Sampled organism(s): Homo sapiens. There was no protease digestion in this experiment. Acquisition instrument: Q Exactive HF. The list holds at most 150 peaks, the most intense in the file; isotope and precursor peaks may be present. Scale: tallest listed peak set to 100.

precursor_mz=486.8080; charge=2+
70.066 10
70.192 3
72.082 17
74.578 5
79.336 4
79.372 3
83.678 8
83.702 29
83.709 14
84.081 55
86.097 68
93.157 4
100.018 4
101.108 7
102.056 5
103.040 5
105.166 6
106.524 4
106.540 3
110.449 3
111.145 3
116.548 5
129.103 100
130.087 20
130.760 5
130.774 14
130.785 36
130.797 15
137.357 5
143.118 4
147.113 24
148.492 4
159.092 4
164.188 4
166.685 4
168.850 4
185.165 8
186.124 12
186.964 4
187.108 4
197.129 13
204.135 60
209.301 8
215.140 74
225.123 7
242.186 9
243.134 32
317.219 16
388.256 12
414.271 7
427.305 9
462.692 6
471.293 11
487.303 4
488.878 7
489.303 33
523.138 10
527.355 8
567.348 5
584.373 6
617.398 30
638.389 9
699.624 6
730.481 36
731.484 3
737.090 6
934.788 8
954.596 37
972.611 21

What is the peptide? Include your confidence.
ELLKTAIGK
Posterior probability: 99%

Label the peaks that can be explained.
m/z 129.103: y1-H2O
m/z 215.140: a2
m/z 86.097: L/I immonium
m/z 204.135: y2
m/z 84.081: K-NH3 immonium
m/z 730.481: y7
m/z 489.303: y5
m/z 243.134: b2
m/z 617.398: y6
m/z 147.113: y1
m/z 972.611: parent
m/z 130.087: y1-NH3
m/z 317.219: y3
m/z 186.124: y2-H2O
m/z 388.256: y4
m/z 471.293: y5-H2O
m/z 242.186: int. LK
m/z 638.389: b6-H2O
m/z 225.123: b2-H2O
m/z 414.271: int. LKTA
m/z 101.108: K immonium
m/z 102.056: a1
m/z 567.348: b5-H2O
m/z 187.108: y2-NH3
m/z 731.484: y7 iso1

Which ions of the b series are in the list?
b2.